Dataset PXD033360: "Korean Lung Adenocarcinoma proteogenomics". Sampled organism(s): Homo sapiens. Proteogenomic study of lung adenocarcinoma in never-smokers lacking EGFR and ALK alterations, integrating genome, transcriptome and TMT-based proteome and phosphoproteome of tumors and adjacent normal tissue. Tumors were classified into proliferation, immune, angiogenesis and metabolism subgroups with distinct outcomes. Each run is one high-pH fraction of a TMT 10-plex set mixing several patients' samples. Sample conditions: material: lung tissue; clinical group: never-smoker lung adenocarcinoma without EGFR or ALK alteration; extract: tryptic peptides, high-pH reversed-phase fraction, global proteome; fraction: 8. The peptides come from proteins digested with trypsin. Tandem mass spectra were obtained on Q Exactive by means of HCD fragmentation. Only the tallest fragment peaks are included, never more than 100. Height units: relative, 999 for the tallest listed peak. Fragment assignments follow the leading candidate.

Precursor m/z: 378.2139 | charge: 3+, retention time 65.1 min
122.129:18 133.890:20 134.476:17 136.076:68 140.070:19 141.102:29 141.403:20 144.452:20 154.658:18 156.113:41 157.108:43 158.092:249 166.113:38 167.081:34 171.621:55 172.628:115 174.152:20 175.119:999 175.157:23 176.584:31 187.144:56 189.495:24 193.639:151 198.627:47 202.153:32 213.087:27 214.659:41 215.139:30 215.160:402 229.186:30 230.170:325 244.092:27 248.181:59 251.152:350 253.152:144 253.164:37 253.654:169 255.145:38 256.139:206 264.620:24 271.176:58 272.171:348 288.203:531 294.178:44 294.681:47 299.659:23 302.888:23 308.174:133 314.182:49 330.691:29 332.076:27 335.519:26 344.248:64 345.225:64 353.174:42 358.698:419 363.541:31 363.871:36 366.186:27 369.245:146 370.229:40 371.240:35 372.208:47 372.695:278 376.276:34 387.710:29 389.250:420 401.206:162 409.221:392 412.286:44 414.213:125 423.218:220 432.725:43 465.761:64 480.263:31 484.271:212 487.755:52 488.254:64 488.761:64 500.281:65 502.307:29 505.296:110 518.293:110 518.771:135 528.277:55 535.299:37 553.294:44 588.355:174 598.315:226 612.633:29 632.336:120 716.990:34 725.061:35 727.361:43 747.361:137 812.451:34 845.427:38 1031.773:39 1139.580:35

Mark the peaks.
157.108 (y1-H2O), 158.092 (y1-NH3), 175.119 (y1), 187.144 (TL-CO internal), 193.639 (b1++), 215.139 (TL internal), 230.170 (whole tag), 244.092 (NE internal), 251.152 (b2++), 271.176 (y2-NH3), 288.203 (y2), 299.659 (b3-NH3++), 308.174 (b3++), 371.240 (y3-H2O), 372.208 (precursor-H2O+++), 372.695 (b4++), 389.250 (y3), 414.213 (b5-H2O++), 423.218 (b5++), 484.271 (b2-NH3), 500.281 (y4-H2O), 518.293 (y4), 598.315 (b3-NH3), 632.336 (y5), 727.361 (b4-NH3), 747.361 (y6), 845.427 (b5)

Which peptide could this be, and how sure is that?
[+229.1629]-RDNETLR
Match probability: 0.99